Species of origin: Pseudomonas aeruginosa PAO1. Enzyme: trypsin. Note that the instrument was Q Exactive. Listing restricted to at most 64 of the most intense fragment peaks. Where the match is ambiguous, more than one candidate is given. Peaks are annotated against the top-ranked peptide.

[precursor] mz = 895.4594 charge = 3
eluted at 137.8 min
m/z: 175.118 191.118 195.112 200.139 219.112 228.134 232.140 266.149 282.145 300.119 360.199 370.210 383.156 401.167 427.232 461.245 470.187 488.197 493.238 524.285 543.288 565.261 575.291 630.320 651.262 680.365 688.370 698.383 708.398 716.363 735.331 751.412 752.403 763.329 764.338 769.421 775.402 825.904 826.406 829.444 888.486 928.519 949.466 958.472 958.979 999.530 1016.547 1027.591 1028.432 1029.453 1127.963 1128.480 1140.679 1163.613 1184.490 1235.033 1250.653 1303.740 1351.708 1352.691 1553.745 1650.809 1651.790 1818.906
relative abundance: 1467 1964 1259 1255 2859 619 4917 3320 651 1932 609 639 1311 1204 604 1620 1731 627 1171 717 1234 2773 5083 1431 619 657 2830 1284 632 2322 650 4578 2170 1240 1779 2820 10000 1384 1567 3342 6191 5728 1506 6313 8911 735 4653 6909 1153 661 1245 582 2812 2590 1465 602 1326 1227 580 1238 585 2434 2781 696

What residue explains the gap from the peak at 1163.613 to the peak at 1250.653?
The residue matching the gap of 87.040 is serine (S), residue mass 87.032.

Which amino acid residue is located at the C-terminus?
R = arginine.

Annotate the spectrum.
y1+: 175.118
PP internal: 195.112
a2+: 200.139
b2+: 228.134
y2+: 232.140
APP internal: 266.149
b3-NH3+: 282.145
PSD internal: 300.119
y3+: 360.199
b4+: 370.210
PSDT internal: 401.167
b5+: 427.232
y4+: 461.245
PSDTS internal: 488.197
PPAPSD internal: 565.261
y5+: 575.291
b8-H2O+: 680.365
y6+: 688.370
b8+: 698.383
b9-H2O+: 751.412
b9-NH3+: 752.403
b9+: 769.421
y7+: 775.402
y15++: 825.904
y15++ isotope: 826.406
y8+: 888.486
y18-H2O++: 949.466
y18++: 958.472
y18++ isotope: 958.979
y9-NH3+: 999.530
y9+: 1016.547
y10+: 1163.613
y11+: 1250.653
y12+: 1351.708
y14+: 1553.745
y15+: 1650.809
b18-NH3+: 1651.790
y17+: 1818.906

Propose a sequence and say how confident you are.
{"QVAAGTLGAPPAPSDTSFQLSINTQGR": "99%"}

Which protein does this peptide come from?
Efflux pump membrane transporter (mexF, Q9I0Y8), residues 216 to 242.

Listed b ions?
b2, b4, b5, b8 and b9.

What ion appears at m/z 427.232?
m/z 427.232 represents b5+, namely the first 5 residues (QVAAG), charge 1+.

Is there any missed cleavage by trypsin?
It has none.